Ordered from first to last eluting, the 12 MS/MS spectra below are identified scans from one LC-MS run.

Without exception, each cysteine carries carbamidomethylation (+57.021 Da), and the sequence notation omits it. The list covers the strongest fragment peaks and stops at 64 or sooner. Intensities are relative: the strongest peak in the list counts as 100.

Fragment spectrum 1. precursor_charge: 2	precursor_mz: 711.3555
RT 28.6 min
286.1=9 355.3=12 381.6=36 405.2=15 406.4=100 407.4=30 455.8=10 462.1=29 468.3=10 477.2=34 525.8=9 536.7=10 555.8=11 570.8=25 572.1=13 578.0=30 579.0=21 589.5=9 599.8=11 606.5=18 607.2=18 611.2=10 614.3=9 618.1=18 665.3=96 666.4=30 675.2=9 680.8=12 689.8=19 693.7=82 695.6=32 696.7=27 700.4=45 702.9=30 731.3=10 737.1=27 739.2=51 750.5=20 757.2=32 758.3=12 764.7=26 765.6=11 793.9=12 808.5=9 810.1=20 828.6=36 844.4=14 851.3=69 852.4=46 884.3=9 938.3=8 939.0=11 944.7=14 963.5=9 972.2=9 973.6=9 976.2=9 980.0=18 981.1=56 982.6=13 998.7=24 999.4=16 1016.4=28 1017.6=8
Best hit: SPEQESVSTAPQR(+6)
Probability: 99%
Competing matches: none
Calculated mass: 1420.6890 Da
Backbone bonds with an ion: 5 of 12
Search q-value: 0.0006
Species: Mus musculus
Fragment matches:
ion	m/z
y3	406.4
y4	477.2
y6	665.3
y8	851.3
b7	757.2
b8	844.4
b10	1016.4
b7-H2O	739.2
b10-NH3	999.4
a3	286.1
y3 13C	407.4
y6 13C	666.4
b7 13C	758.3
y8 13C	852.4
b10 13C	1017.6

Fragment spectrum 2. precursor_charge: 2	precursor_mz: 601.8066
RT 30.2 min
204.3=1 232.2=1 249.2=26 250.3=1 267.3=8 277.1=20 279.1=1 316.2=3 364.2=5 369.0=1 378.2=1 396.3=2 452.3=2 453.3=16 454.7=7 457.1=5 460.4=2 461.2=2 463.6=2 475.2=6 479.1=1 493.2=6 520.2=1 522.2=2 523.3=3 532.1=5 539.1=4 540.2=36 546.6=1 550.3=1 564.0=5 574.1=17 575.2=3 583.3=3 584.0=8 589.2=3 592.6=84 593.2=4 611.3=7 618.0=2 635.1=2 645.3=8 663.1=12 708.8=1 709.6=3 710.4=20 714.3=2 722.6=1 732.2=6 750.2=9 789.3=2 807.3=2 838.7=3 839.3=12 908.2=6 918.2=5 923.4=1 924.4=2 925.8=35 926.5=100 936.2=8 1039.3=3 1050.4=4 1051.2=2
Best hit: YLSEVASGENK(+6)
Probability: 99%
Competing matches: none
Calculated mass: 1201.5922 Da
Backbone bonds with an ion: 8 of 10
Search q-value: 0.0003
Species: Mus musculus
Fragment matches:
ion	m/z
y2	267.3
y4	453.3
y5	540.2
y6	611.3
y7	710.4
y8	839.3
y9	926.5
y9(2+)	463.6
b2	277.1
b3	364.2
b4	493.2
b6	663.1
b7	750.2
b9	936.2
b10	1050.4
y5-NH3	523.3
b4-H2O	475.2
b5-H2O	574.1
b6-H2O	645.3
b7-H2O	732.2
a2 or y2-H2O	249.2
precursor-H2O(2+)	592.6
b5-H2O 13C	575.2
b10 13C	1051.2

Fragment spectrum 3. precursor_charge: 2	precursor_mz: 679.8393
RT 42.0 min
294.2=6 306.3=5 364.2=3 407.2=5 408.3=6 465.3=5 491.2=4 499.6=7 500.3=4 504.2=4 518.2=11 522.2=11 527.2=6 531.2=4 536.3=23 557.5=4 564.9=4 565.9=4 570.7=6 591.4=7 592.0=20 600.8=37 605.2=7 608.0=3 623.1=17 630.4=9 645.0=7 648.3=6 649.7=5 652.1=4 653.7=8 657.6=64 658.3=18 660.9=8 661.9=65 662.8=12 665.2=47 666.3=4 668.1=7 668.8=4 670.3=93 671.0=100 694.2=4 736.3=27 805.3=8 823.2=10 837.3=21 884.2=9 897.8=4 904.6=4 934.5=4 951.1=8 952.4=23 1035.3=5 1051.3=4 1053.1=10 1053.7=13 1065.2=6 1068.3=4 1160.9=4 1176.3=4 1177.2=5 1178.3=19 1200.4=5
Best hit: SAFTDTAEQNIR(+6)
Probability: 99%
Competing matches: none
Calculated mass: 1357.6569 Da
Backbone bonds with an ion: 10 of 11
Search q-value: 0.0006
Species: Mus musculus
Fragment matches:
ion	m/z
y2	294.2
y3	408.3
y4	536.3
y5	665.2
y6	736.3
y7	837.3
y8	952.4
y9	1053.1
y9(2+)	527.2
y10	1200.4
y10(2+)	600.8
b4	407.2
b5	522.2
b6	623.1
b7	694.2
b8	823.2
b10	1065.2
b11	1178.3
y5-NH3	648.3
y9-H2O	1035.3
b5-H2O	504.2
b6-H2O	605.2
b8-H2O	805.3
y4-H2O or y9-H2O(2+)	518.2
precursor-H2O(2+)	671.0

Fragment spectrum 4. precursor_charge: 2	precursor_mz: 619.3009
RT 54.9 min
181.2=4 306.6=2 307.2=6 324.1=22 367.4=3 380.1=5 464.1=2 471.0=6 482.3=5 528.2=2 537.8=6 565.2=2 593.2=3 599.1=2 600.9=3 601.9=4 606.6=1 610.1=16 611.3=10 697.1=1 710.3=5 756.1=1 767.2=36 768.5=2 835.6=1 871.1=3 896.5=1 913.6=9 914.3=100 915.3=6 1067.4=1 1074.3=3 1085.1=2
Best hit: YCFGVEDTLK(+6)
Probability: 99%
Competing matches: none
Calculated mass: 1236.5792 Da
Backbone bonds with an ion: 7 of 9
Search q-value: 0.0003
Species: Mus musculus
Fragment matches:
ion	m/z
y4	482.3
y5	611.3
y6	710.3
y7	767.2
y8	914.3
y9	1074.3
y9(2+)	537.8
b2	324.1
b3	471.0
b4	528.2
b6	756.1
b7	871.1
y5-H2O	593.2
b9-H2O	1067.4
a5	599.1
precursor-H2O(2+)	610.1
y8 13C	915.3

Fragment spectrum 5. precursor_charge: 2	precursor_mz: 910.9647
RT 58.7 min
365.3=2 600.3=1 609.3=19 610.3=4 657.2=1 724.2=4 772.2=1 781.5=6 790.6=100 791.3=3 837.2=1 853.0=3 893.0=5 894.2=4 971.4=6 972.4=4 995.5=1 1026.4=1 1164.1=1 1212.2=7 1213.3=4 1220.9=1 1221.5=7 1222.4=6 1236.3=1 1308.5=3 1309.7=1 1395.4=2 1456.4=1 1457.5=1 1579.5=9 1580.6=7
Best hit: LQPSSSPETGLDPFPSR(+6)
Probability: 99%
Competing matches: none
Calculated mass: 1819.9048 Da
Backbone bonds with an ion: 5 of 16
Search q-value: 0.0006
Species: Mus musculus
Fragment matches:
ion	m/z
y5	609.3
y6	724.2
y11	1221.5
y12	1308.5
y15	1579.5
y15(2+)	790.6
b12	1212.2
y15-H2O(2+)	781.5
y5 13C	610.3
b12 13C	1213.3
y11 13C	1222.4
y15 13C	1580.6

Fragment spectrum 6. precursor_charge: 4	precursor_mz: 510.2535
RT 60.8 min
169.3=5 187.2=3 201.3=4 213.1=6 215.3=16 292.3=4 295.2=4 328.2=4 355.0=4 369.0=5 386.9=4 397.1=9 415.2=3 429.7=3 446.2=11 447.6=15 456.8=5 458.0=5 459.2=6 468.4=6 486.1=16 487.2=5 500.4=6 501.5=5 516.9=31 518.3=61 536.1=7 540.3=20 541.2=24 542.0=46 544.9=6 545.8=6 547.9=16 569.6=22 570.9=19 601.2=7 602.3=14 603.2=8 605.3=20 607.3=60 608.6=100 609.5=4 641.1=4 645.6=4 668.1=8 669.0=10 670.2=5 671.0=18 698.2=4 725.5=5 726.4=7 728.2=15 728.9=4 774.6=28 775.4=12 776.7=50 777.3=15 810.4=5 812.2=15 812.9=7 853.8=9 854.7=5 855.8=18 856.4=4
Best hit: VDISAPDMDVHGPDWHLK(+6)
Probability: 99%
Competing matches: none
Calculated mass: 2036.9721 Da
Backbone bonds with an ion: 9 of 17
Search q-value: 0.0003
Species: Mus musculus
Fragment matches:
ion	m/z
y9(2+)	547.9
y10(2+)	605.3
y11(2+)	671.0
y11(3+)	447.6
y12(2+)	728.2
y13(2+)	776.7
y13(3+)	518.3
y14(3+)	542.0
y15(2+)	855.8
y16(3+)	608.6
b2	215.3
b3	328.2
b4	415.2
b14(2+)	725.5
b4-H2O	397.1
b5 or y12(3+)	486.1

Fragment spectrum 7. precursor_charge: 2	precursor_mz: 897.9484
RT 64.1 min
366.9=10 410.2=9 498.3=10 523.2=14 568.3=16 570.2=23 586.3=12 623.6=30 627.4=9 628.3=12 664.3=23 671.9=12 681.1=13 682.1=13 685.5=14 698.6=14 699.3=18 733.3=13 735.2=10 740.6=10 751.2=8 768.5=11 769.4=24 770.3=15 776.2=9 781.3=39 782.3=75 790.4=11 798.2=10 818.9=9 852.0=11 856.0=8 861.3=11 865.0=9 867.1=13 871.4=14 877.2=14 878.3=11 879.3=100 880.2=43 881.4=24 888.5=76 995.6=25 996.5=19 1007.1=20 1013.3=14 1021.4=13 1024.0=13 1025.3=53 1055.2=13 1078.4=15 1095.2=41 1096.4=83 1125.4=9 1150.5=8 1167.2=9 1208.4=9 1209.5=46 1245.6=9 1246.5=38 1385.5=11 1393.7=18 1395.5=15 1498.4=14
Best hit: TLGQWIAENPDCLGSK(+6)
Probability: 99%
Competing matches: none
Calculated mass: 1793.8714 Da
Backbone bonds with an ion: 7 of 15
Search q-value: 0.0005
Species: Mus musculus
Fragment matches:
ion	m/z
y4	410.2
y5	570.2
y7	782.3
y9	1025.3
y10	1096.4
y11	1209.5
y12	1395.5
b5	586.3
b6	699.3
b9	1013.3
b12	1385.5
y8-NH3	879.3
y10-H2O	1078.4
b5-H2O	568.3
b11-NH3	1208.4
a8	871.4
precursor-H2O(2+)	888.5
y8-NH3 13C	880.2

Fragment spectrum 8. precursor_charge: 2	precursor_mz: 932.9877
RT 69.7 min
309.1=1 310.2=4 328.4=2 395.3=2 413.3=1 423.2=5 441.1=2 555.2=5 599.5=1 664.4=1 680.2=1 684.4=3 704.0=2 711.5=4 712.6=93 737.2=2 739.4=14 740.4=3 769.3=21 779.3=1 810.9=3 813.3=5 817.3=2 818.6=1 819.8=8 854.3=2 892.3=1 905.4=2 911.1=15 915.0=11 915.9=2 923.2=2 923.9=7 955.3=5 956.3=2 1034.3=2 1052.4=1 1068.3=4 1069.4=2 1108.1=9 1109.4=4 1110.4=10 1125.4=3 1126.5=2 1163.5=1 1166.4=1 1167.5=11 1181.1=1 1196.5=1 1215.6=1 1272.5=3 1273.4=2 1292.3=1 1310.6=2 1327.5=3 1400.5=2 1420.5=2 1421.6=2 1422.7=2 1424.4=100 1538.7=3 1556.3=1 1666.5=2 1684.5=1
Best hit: LLTLPCGPAEEEFVQR(+6)
Probability: 99%
Competing matches: none
Calculated mass: 1863.9496 Da
Backbone bonds with an ion: 9 of 15
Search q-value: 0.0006
Species: Mus musculus
Fragment matches:
ion	m/z
y4	555.2
y5	684.4
y6	813.3
y9	1110.4
y10	1167.5
y11	1327.5
y12	1424.4
y12(2+)	712.6
y13(2+)	769.3
y14(2+)	819.8
b3	328.4
y14-H2O(2+)	810.9
b3-H2O	310.2
b4-H2O	423.2
b9-H2O	905.4
b14-H2O	1538.7
precursor-H2O(2+)	923.9

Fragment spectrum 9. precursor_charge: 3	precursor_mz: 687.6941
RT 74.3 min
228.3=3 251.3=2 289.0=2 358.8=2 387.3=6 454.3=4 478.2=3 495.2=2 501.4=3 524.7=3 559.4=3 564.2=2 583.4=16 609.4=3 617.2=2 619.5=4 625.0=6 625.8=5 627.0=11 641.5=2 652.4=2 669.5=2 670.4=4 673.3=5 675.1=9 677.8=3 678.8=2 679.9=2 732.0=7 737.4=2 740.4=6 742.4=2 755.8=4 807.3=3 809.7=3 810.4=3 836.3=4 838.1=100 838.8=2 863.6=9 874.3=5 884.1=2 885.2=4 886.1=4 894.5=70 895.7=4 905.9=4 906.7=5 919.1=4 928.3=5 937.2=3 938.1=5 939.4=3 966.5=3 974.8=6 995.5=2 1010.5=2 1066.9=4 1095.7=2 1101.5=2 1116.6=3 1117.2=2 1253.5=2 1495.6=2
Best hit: LCLPDFDK(+6)QELLECIR(+6)
Probability: 99%
Competing matches: none
Calculated mass: 2060.0473 Da
Backbone bonds with an ion: 7 of 15
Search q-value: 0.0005
Fragment matches:
ion	m/z
y3	454.3
y4	583.4
y11(2+)	732.0
y13(2+)	838.1
y14(2+)	894.5
b3	387.3
b8	995.5
b10(2+)	627.0
b11-NH3(2+)	675.1

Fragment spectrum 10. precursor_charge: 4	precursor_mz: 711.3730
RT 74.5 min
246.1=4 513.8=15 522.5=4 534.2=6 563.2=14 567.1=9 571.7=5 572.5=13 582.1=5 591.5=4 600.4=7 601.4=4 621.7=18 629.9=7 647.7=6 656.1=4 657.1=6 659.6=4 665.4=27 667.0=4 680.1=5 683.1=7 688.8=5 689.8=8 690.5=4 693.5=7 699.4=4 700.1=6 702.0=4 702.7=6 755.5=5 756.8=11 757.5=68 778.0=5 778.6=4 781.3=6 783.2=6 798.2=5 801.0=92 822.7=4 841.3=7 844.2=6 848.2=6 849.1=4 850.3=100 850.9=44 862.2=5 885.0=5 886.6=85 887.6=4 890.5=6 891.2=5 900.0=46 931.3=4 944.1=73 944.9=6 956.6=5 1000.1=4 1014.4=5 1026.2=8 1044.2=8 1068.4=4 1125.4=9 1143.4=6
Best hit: TATSLAEGLSLVVSPDSIHSVAPENEGR(+6)
Probability: 90%
Competing matches: none
Calculated mass: 2841.4452 Da
Backbone bonds with an ion: 6 of 27
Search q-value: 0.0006
Species: Mus musculus
Fragment matches:
ion	m/z
y14(2+)	757.5
y15(2+)	801.0
y16(2+)	850.3
y17(2+)	900.0
y18(2+)	956.6
y19(2+)	1000.1
b12(2+)	572.5
b14(2+)	665.4
b12-H2O	1125.4
a3	246.1

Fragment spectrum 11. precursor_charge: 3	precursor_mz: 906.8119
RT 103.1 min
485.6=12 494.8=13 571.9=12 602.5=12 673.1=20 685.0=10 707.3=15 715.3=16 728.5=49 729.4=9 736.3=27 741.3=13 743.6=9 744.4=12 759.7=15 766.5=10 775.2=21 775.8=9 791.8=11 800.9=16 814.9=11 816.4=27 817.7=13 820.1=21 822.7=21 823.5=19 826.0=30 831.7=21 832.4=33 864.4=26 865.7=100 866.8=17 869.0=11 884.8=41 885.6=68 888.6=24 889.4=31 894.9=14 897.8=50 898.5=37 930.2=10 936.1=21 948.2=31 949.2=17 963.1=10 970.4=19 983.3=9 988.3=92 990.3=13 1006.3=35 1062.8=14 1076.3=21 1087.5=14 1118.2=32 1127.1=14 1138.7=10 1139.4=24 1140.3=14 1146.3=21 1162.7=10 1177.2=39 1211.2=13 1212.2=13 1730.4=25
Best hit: LQCENVQDMPVFGIVPAIIQTPSR(+6)
Probability: 90%
Competing matches: none
Calculated mass: 2717.3976 Da
Backbone bonds with an ion: 9 of 23
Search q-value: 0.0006
Species: Mus musculus
Fragment matches:
ion	m/z
y6	707.3
y7	820.1
y9	988.3
y9(2+)	494.8
y10	1087.5
y15(2+)	800.9
b9	1118.2
b13(2+)	759.7
b14(2+)	816.4
b15	1730.4
b15(2+)	865.7
b18(2+)	1006.3
b19(2+)	1062.8
b20(2+)	1127.1
b21(2+)	1177.2
y15-H2O(2+)	791.8

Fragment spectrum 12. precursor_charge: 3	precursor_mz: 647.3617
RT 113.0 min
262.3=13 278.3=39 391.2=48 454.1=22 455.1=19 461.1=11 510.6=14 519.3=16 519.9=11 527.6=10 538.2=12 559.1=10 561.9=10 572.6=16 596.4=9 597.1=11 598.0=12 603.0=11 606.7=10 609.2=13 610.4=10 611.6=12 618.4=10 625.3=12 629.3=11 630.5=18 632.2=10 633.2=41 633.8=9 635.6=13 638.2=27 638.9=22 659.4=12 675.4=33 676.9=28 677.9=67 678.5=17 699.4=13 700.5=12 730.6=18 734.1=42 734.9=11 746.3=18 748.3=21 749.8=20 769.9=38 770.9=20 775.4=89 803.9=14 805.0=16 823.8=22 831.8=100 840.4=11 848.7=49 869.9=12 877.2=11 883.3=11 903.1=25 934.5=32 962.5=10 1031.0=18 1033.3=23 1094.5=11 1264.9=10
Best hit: VADLYELVQYAGNIIPR(+6)
Probability: 99%
Competing matches: none
Calculated mass: 1939.0510 Da
Backbone bonds with an ion: 7 of 16
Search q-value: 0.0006
Species: Mus musculus
Fragment matches:
ion	m/z
y2	278.3
y3	391.2
y5	618.4
y6	675.4
y7	746.3
y9(2+)	519.3
y11(2+)	625.3
b10(2+)	598.0
b11(2+)	633.2
b14(2+)	775.4
b15(2+)	831.8

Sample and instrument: Origin (species): Mus musculus. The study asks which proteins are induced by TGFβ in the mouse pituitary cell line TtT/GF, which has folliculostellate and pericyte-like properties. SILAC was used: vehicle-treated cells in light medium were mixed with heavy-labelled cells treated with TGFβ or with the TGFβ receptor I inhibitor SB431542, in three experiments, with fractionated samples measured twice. Sample details: strain: TtT/GF; material: cultured cells; silac mix: vehicle (light) and SB431542 TGFβ receptor I inhibitor (heavy); fraction: fraction 3. Enzyme used for proteolysis: trypsin. Acquisition instrument: LTQ Orbitrap. Expect fragment mass errors of up to 0.5 m/z.